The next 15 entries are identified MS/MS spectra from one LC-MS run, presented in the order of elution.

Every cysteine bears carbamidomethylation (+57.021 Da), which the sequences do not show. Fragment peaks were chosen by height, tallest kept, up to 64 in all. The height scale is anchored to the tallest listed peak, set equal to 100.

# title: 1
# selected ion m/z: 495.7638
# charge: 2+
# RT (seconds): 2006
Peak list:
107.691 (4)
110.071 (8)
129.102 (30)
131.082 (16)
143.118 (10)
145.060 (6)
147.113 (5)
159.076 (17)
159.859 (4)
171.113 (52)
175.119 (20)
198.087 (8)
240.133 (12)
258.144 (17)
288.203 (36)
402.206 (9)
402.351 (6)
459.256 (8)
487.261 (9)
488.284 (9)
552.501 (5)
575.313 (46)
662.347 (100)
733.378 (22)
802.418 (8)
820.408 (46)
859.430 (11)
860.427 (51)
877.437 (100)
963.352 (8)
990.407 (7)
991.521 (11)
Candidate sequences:
* IGSASSAEIR, 0.99
Mods: none
Source protein: Uncharacterized protein, isoform B (Dmel\CG15824, Q9VPV1)
Protein's organism: Drosophila melanogaster
Residues whose order the peaks leave open: A7-E8
Peak annotations: 175.12 -> y_1, 288.20 -> y_2, 488.28 -> y_4, 575.31 -> y_5, 662.35 -> y_6, 733.38 -> y_7, 820.41 -> y_8, 877.44 -> y_9, 171.11 -> b_2, 258.14 -> b_3, 859.43 -> y_9-H2O, 240.13 -> b_3-H2O, 143.12 -> a_2, 131.08 -> internal SA-CO, 145.06 -> internal GS, 159.08 -> internal SA

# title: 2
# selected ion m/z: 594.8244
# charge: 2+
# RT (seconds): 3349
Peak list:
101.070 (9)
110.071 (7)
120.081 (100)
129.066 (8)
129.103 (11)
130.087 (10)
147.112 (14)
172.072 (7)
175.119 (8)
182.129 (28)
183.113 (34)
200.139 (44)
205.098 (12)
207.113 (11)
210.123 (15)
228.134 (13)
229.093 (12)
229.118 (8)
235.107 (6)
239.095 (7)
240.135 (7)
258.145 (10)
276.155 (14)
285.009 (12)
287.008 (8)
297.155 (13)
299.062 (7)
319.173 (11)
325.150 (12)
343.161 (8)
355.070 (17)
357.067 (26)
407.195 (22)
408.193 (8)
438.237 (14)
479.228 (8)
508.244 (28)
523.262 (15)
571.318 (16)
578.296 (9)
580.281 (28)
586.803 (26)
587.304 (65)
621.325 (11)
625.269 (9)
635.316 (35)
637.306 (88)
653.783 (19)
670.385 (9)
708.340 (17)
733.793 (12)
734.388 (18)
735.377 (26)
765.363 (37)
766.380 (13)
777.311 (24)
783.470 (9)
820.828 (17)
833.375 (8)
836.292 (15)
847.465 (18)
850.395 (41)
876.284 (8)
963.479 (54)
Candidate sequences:
* GNGLLVGVAGM[Oxidation]GK, 0.90
Mods: oxidation on M11
Source protein: Dynein heavy chain at 16F (Dhc16F, Q9VWZ3)
Protein's organism: Drosophila melanogaster
Residues whose order the peaks leave open: G1-N2, G10-G12
Peak annotations: 147.11 -> y_1, 408.19 -> y_4, 479.23 -> y_5, 578.30 -> y_6, 635.32 -> y_7, 734.39 -> y_8, 847.47 -> y_9, 172.07 -> b_2, 229.09 -> b_3, 129.10 -> y_1-H2O, 130.09 -> y_1-NH3, 571.32 -> y_7-CH4SO, 670.39 -> y_8-CH4SO, 783.47 -> y_9-CH4SO, 325.15 -> b_4-NH3, 438.24 -> b_5-NH3
Probably co-isolated: QVLDNLTMEK [z=2] - 228.13 -> b_2, 276.16 -> y_2, 407.20 -> y_3, 508.24 -> y_4, 621.33 -> y_5, 850.40 -> y_7, 963.48 -> y_8

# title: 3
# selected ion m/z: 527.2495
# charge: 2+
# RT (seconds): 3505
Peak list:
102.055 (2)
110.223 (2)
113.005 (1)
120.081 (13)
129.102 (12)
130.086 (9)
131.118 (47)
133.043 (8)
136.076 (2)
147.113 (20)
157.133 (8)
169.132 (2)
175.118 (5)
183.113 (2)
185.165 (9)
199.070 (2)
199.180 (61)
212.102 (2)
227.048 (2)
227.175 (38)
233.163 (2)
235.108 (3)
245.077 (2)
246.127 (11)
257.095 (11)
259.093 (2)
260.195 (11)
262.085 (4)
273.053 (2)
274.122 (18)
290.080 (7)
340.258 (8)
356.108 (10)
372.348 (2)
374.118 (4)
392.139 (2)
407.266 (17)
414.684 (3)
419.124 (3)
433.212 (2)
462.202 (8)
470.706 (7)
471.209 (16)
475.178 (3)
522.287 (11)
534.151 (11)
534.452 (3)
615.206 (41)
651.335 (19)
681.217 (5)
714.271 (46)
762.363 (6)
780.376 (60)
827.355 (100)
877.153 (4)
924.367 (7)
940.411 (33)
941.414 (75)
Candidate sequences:
* LCEEDFLK, 0.99
Mods: only the fixed ones
Source protein: Male fertility factor kl5 (kl-5, Q5LJN5)
Protein's organism: Drosophila melanogaster
Residues whose order the peaks leave open: none
Peak annotations: 147.11 -> y_1, 260.20 -> y_2, 407.27 -> y_3, 522.29 -> y_4, 651.34 -> y_5, 780.38 -> y_6, 940.41 -> y_7, 470.71 -> y_7 2+, 274.12 -> b_2, 129.10 -> y_1-H2O, 130.09 -> y_1-NH3, 762.36 -> y_6-H2O, 246.13 -> a_2, 356.11 -> internal EED-H2O, 374.12 -> internal EED, 419.12 -> internal CEE, 534.15 -> internal CEED, 102.06 -> imm. E, 120.08 -> imm. F, 133.04 -> imm. C(cam)

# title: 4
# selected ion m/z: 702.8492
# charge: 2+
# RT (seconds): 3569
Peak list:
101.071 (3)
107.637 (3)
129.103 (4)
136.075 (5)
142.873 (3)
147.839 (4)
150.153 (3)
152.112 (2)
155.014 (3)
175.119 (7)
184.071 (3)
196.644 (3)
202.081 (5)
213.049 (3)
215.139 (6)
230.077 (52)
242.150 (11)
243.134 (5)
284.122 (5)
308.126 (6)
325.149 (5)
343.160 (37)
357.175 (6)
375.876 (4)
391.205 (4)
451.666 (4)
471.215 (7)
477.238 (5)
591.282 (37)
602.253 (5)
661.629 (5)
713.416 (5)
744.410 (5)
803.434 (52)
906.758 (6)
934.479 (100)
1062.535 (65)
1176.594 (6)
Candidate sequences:
* NDLQMVINSTNR, 0.99
Mods: none
Source protein: AT05261p (CG31652, Q58CJ1)
Protein's organism: Drosophila melanogaster
Residues whose order the peaks leave open: N1-D2, V6-I7, S9-N11
Peak annotations: 175.12 -> y_1, 477.24 -> y_4, 591.28 -> y_5, 803.43 -> y_7, 934.48 -> y_8, 1062.54 -> y_9, 230.08 -> b_2, 343.16 -> b_3, 471.22 -> b_4, 602.25 -> b_5, 213.05 -> b_2-NH3, 325.15 -> b_3-H2O, 202.08 -> a_2, 242.15 -> internal LQ, 357.18 -> internal DLQ, 101.07 -> imm. Q

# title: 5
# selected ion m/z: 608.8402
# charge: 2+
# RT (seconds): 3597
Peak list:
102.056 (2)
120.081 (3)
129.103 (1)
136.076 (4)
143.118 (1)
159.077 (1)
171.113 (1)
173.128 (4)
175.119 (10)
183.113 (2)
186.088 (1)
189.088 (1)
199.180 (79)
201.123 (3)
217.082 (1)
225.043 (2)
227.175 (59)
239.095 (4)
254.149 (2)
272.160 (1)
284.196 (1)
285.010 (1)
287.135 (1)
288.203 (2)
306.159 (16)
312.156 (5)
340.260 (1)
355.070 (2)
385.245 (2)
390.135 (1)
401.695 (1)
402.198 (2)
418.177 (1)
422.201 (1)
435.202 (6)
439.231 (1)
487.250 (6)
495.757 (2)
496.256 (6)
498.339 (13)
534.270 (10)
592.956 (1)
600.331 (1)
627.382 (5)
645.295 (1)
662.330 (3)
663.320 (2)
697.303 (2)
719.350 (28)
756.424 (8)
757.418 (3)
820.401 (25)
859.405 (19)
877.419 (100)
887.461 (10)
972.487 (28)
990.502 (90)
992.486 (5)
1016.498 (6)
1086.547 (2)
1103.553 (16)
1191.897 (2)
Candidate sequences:
* ILLGTGQVEMR, 0.99
Mods: none
Source protein: Dynein heavy chain at 62B (Dhc62B, Q7KVA7)
Protein's organism: Drosophila melanogaster
Residues whose order the peaks leave open: none
Peak annotations: 175.12 -> y_1, 306.16 -> y_2, 435.20 -> y_3, 534.27 -> y_4, 662.33 -> y_5, 719.35 -> y_6, 820.40 -> y_7, 877.42 -> y_8, 990.50 -> y_9, 495.76 -> y_9 2+, 227.18 -> b_2, 340.26 -> b_3, 418.18 -> y_3-NH3, 401.70 -> y_7-H2O 2+, 859.41 -> y_8-H2O, 972.49 -> y_9-H2O, 199.18 -> a_2, 600.33 -> precursor-NH3 2+, 143.12 -> internal LG-CO, 159.08 -> internal GT, 171.11 -> internal LG, 186.09 -> internal GQ, 254.15 -> internal LGT-H2O, 272.16 -> internal LGT, 284.20 -> internal LLG, 287.14 -> internal TGQ, 385.25 -> internal LLGT, 102.06 -> imm. E
Probably co-isolated: ISEMEEPLLR [z=2] - 201.12 -> b_2, 288.20 -> y_2, 498.34 -> y_4, 627.38 -> y_5, 756.42 -> y_6, 887.46 -> y_7

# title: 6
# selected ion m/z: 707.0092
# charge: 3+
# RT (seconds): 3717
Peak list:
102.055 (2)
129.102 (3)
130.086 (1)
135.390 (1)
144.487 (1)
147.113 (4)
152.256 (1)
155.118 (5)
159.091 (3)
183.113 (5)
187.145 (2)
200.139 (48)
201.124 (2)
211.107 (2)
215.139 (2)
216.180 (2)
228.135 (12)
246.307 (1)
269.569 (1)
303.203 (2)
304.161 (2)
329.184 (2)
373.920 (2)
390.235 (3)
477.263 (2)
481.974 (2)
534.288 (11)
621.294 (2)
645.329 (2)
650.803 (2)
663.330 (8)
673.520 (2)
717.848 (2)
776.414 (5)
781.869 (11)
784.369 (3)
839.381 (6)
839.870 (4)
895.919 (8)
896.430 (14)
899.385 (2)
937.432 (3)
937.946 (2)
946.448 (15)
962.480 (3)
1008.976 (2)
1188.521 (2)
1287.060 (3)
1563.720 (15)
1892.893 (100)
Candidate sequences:
* NLTLDERDAEADLEGSSGVK, 0.99
Mods: none
Source protein: Male fertility factor kl5 (kl-5, Q5LJN5)
Protein's organism: Drosophila melanogaster
Residues whose order the peaks leave open: N1-L2, E6-E10, A11-D12
Peak annotations: 147.11 -> y_1, 303.20 -> y_3, 390.24 -> y_4, 477.26 -> y_5, 534.29 -> y_6, 663.33 -> y_7, 776.41 -> y_8, 962.48 -> y_10, 781.87 -> y_15 2+, 839.38 -> y_16 2+, 895.92 -> y_17 2+, 946.45 -> y_18 2+, 228.14 -> b_2, 329.18 -> b_3, 937.43 -> b_18 2+, 129.10 -> y_1-H2O, 130.09 -> y_1-NH3, 211.11 -> b_2-NH3, 784.37 -> b_14-H2O 2+, 200.14 -> a_2, 187.15 -> internal LT-CO, 215.14 -> internal LT, 102.06 -> imm. E

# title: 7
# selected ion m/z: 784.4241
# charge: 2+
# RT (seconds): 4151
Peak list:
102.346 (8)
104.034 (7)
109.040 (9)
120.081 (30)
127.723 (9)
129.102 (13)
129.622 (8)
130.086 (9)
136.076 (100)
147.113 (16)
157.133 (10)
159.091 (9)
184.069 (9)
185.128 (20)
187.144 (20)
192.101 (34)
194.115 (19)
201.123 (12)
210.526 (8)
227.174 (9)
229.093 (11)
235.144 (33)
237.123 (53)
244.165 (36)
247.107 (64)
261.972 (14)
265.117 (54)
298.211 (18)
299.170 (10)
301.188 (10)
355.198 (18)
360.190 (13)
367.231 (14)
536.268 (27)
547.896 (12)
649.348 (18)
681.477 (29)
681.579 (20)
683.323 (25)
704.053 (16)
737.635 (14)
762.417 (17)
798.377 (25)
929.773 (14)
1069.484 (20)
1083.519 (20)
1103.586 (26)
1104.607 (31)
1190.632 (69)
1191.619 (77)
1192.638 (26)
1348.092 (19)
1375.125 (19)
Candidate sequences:
* YTISGGNLIIYEPK, 0.90
Mods: none
Residues whose order the peaks leave open: Y1-T2, S4-I9, Y11-E12
Peak annotations: 147.11 -> y_1, 244.17 -> y_2, 536.27 -> y_4, 649.35 -> y_5, 1190.63 -> y_11, 265.12 -> b_2, 129.10 -> y_1-H2O, 130.09 -> y_1-NH3, 355.20 -> y_3-H2O, 247.11 -> b_2-H2O, 360.19 -> b_3-H2O, 237.12 -> a_2, 229.09 -> internal GGN, 136.08 -> imm. Y

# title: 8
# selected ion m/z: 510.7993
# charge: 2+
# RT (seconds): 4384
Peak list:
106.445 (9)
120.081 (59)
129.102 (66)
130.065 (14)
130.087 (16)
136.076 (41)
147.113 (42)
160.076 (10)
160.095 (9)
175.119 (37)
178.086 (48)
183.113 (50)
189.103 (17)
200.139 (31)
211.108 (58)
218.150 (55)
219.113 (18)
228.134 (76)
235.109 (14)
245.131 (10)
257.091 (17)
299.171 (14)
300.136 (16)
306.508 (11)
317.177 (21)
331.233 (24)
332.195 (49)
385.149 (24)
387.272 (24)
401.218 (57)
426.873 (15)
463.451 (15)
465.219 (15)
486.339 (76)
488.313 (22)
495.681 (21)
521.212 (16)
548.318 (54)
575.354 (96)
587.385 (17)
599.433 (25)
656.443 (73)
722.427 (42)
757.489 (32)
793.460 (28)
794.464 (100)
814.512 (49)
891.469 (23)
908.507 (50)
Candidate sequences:
* LNAFLMIAK, 0.99
Mods: none
Source protein: Cytosol aminopeptidase (S-Lap7, Q500X4)
Protein's organism: Drosophila melanogaster
Residues whose order the peaks leave open: L1-N2, L5-M6
Peak annotations: 147.11 -> y_1, 218.15 -> y_2, 331.23 -> y_3, 575.35 -> y_5, 722.43 -> y_6, 793.46 -> y_7, 228.13 -> b_2, 299.17 -> b_3, 129.10 -> y_1-H2O, 130.09 -> y_1-NH3, 211.11 -> b_2-NH3, 200.14 -> a_2, 332.20 -> internal AFL, 120.08 -> imm. F

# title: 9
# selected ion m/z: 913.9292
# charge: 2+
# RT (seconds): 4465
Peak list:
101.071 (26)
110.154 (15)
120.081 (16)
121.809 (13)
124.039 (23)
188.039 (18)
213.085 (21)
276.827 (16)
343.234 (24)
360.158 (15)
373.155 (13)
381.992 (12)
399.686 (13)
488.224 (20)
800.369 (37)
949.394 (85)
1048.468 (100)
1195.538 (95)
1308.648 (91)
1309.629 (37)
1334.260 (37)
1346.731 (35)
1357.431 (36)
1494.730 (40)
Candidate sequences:
* GM[Oxidation]QSVLFVDDMNMPVK, 0.90
Mods: oxidation on M2
Source protein: Dynein heavy chain at 62B (Dhc62B, Q7KVA7)
Protein's organism: Drosophila melanogaster
Residues whose order the peaks leave open: G1-Q3, S4-V5, D9-M13, P14-K16
Peak annotations: 343.23 -> y_3, 949.39 -> y_8, 1048.47 -> y_9, 1195.54 -> y_10, 1308.65 -> y_11, 1494.73 -> y_13, 101.07 -> imm. Q, 120.08 -> imm. F

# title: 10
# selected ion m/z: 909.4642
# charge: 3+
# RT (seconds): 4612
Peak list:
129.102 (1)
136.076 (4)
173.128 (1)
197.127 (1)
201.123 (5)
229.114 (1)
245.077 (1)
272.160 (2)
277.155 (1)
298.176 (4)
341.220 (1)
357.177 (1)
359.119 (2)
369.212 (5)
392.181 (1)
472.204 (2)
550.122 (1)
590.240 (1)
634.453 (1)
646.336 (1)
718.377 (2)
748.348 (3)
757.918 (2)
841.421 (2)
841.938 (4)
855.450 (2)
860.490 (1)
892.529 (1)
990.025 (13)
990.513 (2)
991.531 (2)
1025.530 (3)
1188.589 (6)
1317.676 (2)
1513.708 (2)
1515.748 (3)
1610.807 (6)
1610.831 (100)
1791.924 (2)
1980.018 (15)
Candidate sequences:
* YLDENLPSLAPPEVYGLHANSGITR, 0.90
Mods: none
Source protein: Dynein heavy chain at 62B (Dhc62B, Q7KVA7)
Protein's organism: Drosophila melanogaster
Residues whose order the peaks leave open: Y1-L2, E4-L6, P7-L9, P11-V14, G16-L17, A19-R25
Peak annotations: 718.38 -> y_7, 855.45 -> y_8, 1025.53 -> y_10, 1188.59 -> y_11, 1610.83 -> y_15, 841.42 -> y_16 2+, 990.03 -> y_19 2+, 277.16 -> b_2, 392.18 -> b_3, 748.35 -> b_6, 173.13 -> internal SL-CO, 201.12 -> internal SL, 245.08 -> internal DE, 272.16 -> internal SLA, 298.18 -> internal LPS, 357.18 -> internal ENL, 359.12 -> internal DEN, 369.21 -> internal PSLA, 472.20 -> internal LDEN, 136.08 -> imm. Y

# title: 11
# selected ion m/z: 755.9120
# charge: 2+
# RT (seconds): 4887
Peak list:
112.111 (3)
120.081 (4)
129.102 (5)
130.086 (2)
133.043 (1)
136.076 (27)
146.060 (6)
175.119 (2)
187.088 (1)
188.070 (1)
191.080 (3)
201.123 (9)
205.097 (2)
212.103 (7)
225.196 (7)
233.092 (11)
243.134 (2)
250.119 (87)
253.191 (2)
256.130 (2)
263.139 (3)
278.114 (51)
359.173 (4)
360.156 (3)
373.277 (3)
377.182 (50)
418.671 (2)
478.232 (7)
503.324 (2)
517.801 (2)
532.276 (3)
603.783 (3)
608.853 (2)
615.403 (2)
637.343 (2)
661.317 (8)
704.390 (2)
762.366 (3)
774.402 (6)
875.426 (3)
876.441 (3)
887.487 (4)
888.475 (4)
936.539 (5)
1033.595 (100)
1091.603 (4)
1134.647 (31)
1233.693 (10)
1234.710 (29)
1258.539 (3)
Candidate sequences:
* NYVTPSAYLELLK, 0.99
Mods: none
Source protein: Dynein, axonemal, heavy chain 3, isoform D (Dnah3, Q9VZ77)
Protein's organism: Drosophila melanogaster
Residues whose order the peaks leave open: N1-Y2, S6-Y8, L9-E10, L11-K13
Peak annotations: 373.28 -> y_3, 615.40 -> y_5, 936.54 -> y_8, 1033.60 -> y_9, 1134.65 -> y_10, 1233.69 -> y_11, 278.11 -> b_2, 377.18 -> b_3, 478.23 -> b_4, 129.10 -> y_1-H2O, 130.09 -> y_1-NH3, 608.85 -> y_11-NH3 2+, 359.17 -> b_3-H2O, 360.16 -> b_3-NH3, 250.12 -> a_2, 201.12 -> internal VT, 243.13 -> internal LE, 256.13 -> internal PSA, 263.14 -> internal YV, 532.28 -> internal PSAYL, 661.32 -> internal PSAYLE, 136.08 -> imm. Y

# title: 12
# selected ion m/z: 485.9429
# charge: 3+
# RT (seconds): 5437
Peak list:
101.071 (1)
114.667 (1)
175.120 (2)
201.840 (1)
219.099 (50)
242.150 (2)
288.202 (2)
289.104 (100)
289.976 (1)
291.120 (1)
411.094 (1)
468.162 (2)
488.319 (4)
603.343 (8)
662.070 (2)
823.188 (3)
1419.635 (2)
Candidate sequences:
* QLLQQLEDSLLR, 0.90
Mods: none
Residues whose order the peaks leave open: Q1-L2, L3-E7, S9-L10
Peak annotations: 175.12 -> y_1, 288.20 -> y_2, 488.32 -> y_4, 603.34 -> y_5, 242.15 -> b_2, 101.07 -> a_1

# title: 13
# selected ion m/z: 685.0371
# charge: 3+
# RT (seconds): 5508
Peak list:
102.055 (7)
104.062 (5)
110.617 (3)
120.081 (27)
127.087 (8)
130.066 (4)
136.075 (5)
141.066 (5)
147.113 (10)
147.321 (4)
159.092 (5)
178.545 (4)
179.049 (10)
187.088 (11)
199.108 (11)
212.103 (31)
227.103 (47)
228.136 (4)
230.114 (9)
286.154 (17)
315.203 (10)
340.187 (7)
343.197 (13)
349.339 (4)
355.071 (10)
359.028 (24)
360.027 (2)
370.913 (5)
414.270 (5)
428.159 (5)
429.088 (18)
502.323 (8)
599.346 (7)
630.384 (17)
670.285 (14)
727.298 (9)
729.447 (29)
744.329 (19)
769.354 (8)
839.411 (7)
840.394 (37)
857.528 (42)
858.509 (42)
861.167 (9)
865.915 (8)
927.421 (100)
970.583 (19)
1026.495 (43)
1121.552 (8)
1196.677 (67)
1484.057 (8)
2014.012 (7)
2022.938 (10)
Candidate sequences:
* VWTENNLPELGAVQELLK, 0.90
Mods: none
Source protein: Dynein, axonemal, heavy chain 3, isoform D (Dnah3, Q9VZ77)
Protein's organism: Drosophila melanogaster
Residues whose order the peaks leave open: V1-W2, T3-N6, P8-E9, L10-A12, E15-L17
Peak annotations: 147.11 -> y_1, 502.32 -> y_4, 630.38 -> y_5, 729.45 -> y_6, 970.58 -> y_9, 1196.68 -> y_11, 286.15 -> b_2, 744.33 -> b_6, 727.30 -> b_6-NH3, 839.41 -> b_7-H2O, 840.39 -> b_7-NH3, 340.19 -> internal LPE, 102.06 -> imm. E, 159.09 -> imm. W

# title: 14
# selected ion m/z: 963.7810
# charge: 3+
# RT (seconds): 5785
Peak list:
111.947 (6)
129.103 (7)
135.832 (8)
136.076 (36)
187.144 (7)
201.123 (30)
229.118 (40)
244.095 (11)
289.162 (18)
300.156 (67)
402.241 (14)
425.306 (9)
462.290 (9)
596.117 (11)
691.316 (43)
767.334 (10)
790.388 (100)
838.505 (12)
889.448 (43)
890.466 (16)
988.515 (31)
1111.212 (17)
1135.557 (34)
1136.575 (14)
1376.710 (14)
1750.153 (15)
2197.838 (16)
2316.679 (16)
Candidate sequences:
* DIALNEYDCQYQQLM[Oxidation]VVVCELNR, 0.90
Mods: oxidation on M15
Residues whose order the peaks leave open: D1-I2, L4-Q12, Q13-L14, C19-E20, N22-R23
Peak annotations: 289.16 -> y_2, 402.24 -> y_3, 691.32 -> y_5, 790.39 -> y_6, 889.45 -> y_7, 988.52 -> y_8, 1135.56 -> y_9, 1376.71 -> y_11, 229.12 -> b_2, 300.16 -> b_3, 201.12 -> a_2, 244.10 -> internal NE, 136.08 -> imm. Y

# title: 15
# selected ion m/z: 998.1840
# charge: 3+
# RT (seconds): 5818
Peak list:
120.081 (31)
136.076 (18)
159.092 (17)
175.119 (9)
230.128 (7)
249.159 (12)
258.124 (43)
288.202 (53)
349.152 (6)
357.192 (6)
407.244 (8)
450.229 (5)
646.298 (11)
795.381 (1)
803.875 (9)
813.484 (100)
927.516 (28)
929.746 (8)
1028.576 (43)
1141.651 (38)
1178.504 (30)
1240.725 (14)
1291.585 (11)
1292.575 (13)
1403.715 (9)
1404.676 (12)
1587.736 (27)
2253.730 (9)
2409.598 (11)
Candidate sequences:
* YLWAEDREDIINSFVLTNPLTVDIR, 0.90
Mods: none
Source protein: Male fertility factor kl3 (kl-3, A8Y5B7)
Protein's organism: Drosophila melanogaster
Residues whose order the peaks leave open: Y1-D9, N12-F14, P19-D23
Peak annotations: 175.12 -> y_1, 288.20 -> y_2, 813.48 -> y_7, 407.24 -> y_7 2+, 927.52 -> y_8, 1028.58 -> y_9, 1141.65 -> y_10, 1240.73 -> y_11, 1178.50 -> b_9, 1291.59 -> b_10, 646.30 -> b_10 2+, 1404.68 -> b_11, 1587.74 -> b_13-H2O, 249.16 -> a_2, 230.13 -> internal WA-CO, 258.12 -> internal WA, 349.15 -> internal NSF, 120.08 -> imm. F, 136.08 -> imm. Y, 159.09 -> imm. W

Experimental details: Species sampled: Drosophila melanogaster. Experimental condition: strain: w1118; material: sperm from seminal vesicles; time: 7 days old; medium: cornmeal medium. Enzyme: trypsin. Spectra were acquired on Q Exactive.